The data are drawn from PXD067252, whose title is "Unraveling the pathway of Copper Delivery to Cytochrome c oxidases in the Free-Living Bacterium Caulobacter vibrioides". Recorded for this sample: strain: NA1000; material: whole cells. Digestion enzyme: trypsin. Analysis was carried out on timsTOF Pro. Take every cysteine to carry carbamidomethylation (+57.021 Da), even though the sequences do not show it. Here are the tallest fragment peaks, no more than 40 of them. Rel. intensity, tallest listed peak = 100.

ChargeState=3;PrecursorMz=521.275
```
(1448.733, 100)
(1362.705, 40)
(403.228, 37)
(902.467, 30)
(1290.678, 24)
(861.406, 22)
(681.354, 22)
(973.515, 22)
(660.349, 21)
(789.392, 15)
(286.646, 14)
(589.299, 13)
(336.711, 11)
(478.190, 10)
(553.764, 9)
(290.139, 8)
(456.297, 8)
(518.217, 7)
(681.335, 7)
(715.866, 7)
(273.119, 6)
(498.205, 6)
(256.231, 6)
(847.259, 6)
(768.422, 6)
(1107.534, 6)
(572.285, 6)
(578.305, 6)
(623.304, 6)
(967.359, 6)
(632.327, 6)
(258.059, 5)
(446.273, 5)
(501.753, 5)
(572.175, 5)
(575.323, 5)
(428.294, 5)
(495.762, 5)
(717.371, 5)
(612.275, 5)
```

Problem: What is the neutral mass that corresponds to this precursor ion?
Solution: The expression (m/z − 1.00728) × 3 evaluates to 1560.803 Da.

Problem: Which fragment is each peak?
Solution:
403.228 y3 +LDR
589.299 y4 +W
660.349 y5 +A
553.764 y9^2+
681.354 y11^2+ +VR
1448.733 y12 +S
456.297 b4
902.467 b8
973.515 b9 +A
273.119 y2-17
572.285 y4-17
286.646 y4-17^2+
623.304 y10-17^2+
715.866 y12-18^2+

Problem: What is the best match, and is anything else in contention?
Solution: LSVRPFSDAWLDR 0.99

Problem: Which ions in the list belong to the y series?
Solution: y3, y4, y5, y9, y11 and y12.

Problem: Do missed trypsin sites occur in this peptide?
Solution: Zero.

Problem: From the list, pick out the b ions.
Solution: b4, b8 and b9.